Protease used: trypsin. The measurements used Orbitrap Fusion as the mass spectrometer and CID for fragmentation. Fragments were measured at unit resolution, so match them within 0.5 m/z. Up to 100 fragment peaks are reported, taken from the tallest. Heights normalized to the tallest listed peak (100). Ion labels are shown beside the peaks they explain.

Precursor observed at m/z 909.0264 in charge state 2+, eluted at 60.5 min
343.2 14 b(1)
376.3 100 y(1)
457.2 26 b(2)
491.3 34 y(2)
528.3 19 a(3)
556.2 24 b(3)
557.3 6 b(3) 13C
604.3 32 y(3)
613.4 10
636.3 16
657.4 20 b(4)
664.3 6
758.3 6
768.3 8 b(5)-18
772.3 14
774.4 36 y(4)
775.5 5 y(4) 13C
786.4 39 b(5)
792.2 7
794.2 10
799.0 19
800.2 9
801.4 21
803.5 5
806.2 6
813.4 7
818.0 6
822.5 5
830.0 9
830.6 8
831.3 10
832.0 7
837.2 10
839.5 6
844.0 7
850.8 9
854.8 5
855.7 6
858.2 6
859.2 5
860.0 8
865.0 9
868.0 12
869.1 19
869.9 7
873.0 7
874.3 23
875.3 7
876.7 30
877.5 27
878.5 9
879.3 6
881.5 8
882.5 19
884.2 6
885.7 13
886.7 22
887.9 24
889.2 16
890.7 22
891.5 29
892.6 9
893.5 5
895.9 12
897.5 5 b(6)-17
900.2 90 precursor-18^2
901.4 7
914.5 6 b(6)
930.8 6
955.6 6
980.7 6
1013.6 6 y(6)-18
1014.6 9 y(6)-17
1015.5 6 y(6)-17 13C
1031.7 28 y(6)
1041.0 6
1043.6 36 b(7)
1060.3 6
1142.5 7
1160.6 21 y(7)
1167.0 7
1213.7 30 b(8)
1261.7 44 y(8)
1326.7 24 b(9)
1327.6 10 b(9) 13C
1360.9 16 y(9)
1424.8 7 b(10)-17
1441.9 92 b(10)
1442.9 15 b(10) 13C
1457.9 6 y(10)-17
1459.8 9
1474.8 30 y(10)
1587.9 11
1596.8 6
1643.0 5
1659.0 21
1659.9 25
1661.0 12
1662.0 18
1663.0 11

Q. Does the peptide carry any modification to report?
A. Yes, as follows: a TMT 6/10/11-plex tag on the N-terminus, acetylation on K8 and a TMT 6/10/11-plex tag on K11.

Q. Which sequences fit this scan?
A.
1) [+229.1629]-LNVTEQEK[+42.0106]IDK[+229.1629] | high

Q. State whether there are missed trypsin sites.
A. No.